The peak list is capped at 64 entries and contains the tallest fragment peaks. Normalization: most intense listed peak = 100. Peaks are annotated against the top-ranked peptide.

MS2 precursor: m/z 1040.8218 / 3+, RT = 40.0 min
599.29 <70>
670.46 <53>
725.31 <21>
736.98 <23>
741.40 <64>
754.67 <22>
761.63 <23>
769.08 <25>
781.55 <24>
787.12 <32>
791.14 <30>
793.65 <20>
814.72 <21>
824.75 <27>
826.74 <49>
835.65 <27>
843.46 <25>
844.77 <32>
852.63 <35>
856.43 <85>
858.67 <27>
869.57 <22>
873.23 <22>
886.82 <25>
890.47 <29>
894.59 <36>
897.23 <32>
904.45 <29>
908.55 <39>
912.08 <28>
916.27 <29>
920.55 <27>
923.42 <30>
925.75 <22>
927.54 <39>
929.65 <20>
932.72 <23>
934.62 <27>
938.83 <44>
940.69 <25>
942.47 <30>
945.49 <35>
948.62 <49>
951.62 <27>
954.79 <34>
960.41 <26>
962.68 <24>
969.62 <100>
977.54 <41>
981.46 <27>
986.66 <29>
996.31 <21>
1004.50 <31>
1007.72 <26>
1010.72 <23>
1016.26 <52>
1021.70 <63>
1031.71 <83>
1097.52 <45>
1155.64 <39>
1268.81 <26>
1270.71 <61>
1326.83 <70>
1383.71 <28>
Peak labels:
y(5): 599.29
y(6): 670.46
y(7): 741.40
y(8): 856.43
y(9): 969.62
y(11): 1155.64
y(12): 1270.71
y(13): 1383.71
b(13): 1097.52
b(21)++ or y(17)-H2O++: 869.57
Potential peptides: {"VGGGGGGPPDFAQGGGPDADALDDALDAAPDVLR": "90%"}
Modifications: none | Theoretical neutral mass: 3119.4432 Da | Share of listed intensity explained: 25% | Observed mass: 3119.444 Da | Residues whose order the peaks leave open: V1-Q13, G14-A21, D24-A25, P30-R34

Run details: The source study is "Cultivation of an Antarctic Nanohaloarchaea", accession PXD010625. The study cultivates the Antarctic nanohaloarchaeon Candidatus Nanohaloarchaeum antarcticus and shows it depends on the haloarchaeal host Halorubrum lacusprofundi. Proteomics of an enrichment co-culture rich in the nanohaloarchaeon assessed its metabolic pathways and the very large SPEARE protein. Protein from one culture was separated by gel electrophoresis into molecular-weight slices, and each slice was analysed. Recorded for this sample: run type: fraction series; organism: Candidatus Nanohaloarchaeum antarcticus with Halorubrum lacusprofundi (enrichment co-culture); material: cells (whole cell protein extract); extract: SDS-PAGE gel slice, in-gel trypsin digest; fraction: gel slice 95-175 kDa. The proteins had been digested by trypsin. Source instrument: Orbitrap Fusion Lumos. Fragment m/z values are accurate only to about 0.5.